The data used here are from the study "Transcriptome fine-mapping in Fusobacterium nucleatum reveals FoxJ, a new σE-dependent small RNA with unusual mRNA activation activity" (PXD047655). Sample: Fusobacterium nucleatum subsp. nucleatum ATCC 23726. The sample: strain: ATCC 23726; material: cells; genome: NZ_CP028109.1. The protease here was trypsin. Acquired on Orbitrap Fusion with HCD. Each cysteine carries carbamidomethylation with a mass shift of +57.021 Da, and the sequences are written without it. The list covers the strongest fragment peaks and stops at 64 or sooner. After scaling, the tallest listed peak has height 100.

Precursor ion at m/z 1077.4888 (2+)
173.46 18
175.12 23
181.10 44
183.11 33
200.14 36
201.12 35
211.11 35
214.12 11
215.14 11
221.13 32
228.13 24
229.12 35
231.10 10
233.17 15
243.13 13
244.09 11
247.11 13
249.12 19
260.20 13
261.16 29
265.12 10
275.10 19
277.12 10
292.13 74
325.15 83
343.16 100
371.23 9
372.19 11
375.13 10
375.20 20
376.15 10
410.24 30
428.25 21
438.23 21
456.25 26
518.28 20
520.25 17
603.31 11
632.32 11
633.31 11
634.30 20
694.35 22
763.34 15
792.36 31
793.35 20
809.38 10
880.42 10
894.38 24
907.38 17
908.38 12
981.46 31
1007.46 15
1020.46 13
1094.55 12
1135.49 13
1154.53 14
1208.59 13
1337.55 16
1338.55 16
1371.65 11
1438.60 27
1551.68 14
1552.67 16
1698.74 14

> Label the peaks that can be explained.
y2 261.16
b2-NH3 275.10
b2 292.13
y3-NH3 372.19
y4 520.25
y5 634.30
y6 763.34
y7 894.38
y8 1007.46
y9 1154.53

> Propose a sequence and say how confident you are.
YQYTESDIFLMENMQNK - probable

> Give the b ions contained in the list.
b2.

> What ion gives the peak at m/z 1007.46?
For m/z 1007.46, the assignment is y8: the last 8 residues (LMENMQNK), charge 1+.